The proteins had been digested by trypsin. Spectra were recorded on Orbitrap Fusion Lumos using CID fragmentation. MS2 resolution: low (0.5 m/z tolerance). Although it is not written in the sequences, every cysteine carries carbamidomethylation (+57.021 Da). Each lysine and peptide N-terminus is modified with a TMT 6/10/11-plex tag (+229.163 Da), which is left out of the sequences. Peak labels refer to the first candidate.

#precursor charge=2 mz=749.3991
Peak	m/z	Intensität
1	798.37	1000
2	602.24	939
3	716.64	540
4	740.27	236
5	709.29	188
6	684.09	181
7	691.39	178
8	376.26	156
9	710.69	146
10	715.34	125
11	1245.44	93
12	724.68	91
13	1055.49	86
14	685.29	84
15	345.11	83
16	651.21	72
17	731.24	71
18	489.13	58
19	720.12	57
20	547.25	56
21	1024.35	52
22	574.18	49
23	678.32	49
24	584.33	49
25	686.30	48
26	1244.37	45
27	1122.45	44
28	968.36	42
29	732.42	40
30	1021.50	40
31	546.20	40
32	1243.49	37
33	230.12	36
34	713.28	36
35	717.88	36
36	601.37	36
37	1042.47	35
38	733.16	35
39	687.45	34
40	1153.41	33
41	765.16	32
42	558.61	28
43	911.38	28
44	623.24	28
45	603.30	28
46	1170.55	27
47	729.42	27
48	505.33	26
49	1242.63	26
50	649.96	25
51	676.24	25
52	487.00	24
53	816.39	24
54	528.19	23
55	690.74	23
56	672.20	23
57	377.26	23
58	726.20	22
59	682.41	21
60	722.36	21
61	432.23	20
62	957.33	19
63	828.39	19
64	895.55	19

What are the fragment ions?
376.26 y1 +K, 345.11 b1 +D, 432.23 b2 +S, 489.13 b3 +G, 715.34 b5 +II, 1122.45 b8 +T(+79.97)PE, 1055.49 y8-H3PO4, 895.55 b7-H3PO4, 1024.35 b8-H3PO4, 602.24 b4 or y3, 798.37 y5-H3PO4 or b6-H3PO4, 740.27 prec-H2O^2, 377.26 y1 isotope

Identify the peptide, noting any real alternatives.
DSGIIT(+79.97)PEK, 98%